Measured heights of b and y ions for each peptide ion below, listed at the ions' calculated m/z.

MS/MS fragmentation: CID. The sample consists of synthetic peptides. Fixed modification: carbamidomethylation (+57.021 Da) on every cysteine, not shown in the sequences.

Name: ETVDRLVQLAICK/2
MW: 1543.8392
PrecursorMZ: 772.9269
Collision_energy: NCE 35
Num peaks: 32
231.10 1 b2
307.14 61 y2
330.17 1 b3
407.23 1 b7 2+
420.23 28 y3
445.19 1 b4
471.26 6 b8 2+
491.26 32 y4
527.80 16 b9 2+
550.83 52 y9 2+
563.32 13 b10 2+
601.29 6 b5
604.35 24 y5
608.35 3 y10 2+
619.86 3 b11 2+
657.88 2 y11 2+
699.87 3 b12 2+
708.41 20 y12 2+
714.38 11 b6
732.41 18 y6
813.45 24 b7
831.48 9 y7
941.51 32 b8
944.56 7 y8
1054.59 39 b9
1100.66 7 y9
1125.63 63 b10
1215.69 2 y10
1238.71 100 b11
1314.76 1 y11
1398.74 17 b12
1415.80 1 y12

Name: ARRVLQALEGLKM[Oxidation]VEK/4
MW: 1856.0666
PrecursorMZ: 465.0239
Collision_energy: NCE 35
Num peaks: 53
147.11 7 y1
192.63 1 b3 2+
199.47 2 b5 3+
217.46 1 y5 3+
228.15 2 b2
242.16 2 b6 3+
242.16 2 b4 2+
255.15 1 y6 3+
276.16 4 y2
298.70 2 b5 2+
317.17 2 y8 3+
325.68 6 y5 2+
346.55 1 b9 3+
354.87 1 y9 3+
362.73 4 b6 2+
365.55 1 b10 3+
375.22 6 y3
382.22 4 y6 2+
384.25 4 b3
398.25 15 b7 2+
403.25 1 b11 3+
410.73 75 y7 2+
421.23 2 y11 3+
454.79 16 b8 2+
458.93 2 y12 3+
475.25 1 y8 2+
483.32 8 b4
491.95 3 y13 3+
494.96 6 b13 3+
519.31 99 b9 2+
522.26 16 y4
527.98 21 b14 3+
531.80 10 y9 2+
543.98 16 y14 3+
547.83 43 b10 2+
567.32 6 y10 2+
570.99 54 b15 3+
596.40 8 b5
604.37 100 b11 2+
631.34 4 y11 2+
650.35 9 y5
668.41 49 b12 2+
687.89 1 y12 2+
737.42 1 y13 2+
741.93 2 b13 2+
763.44 1 y6
795.49 1 b7
820.46 1 y7
908.58 1 b8
949.50 1 y8
1062.59 1 y9
1094.64 1 b10
1207.73 1 b11

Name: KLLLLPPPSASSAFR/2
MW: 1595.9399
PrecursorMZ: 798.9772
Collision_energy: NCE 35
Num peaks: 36
242.19 1 b2
322.19 1 y2
355.27 2 b3
363.18 1 y7 2+
388.28 1 b7 2+
393.22 1 y3
460.24 1 y9 2+
468.35 5 b4
480.26 1 y4
480.32 1 b9 2+
508.76 3 y10 2+
559.35 1 b11 2+
565.30 1 y11 2+
567.29 1 y5
581.44 44 b5
621.85 1 y12 2+
638.33 1 y6
638.39 1 b13 2+
678.39 3 y13 2+
678.49 3 b6
725.36 1 y7
775.54 1 b7
822.41 1 y8
872.60 1 b8
919.46 4 y9
959.63 1 b9
1016.52 100 y10
1030.67 1 b10
1117.70 1 b11
1129.60 8 y11
1204.73 1 b12
1242.68 3 y12
1275.77 1 b13
1355.77 2 y13
1422.84 1 b14
1468.85 1 y14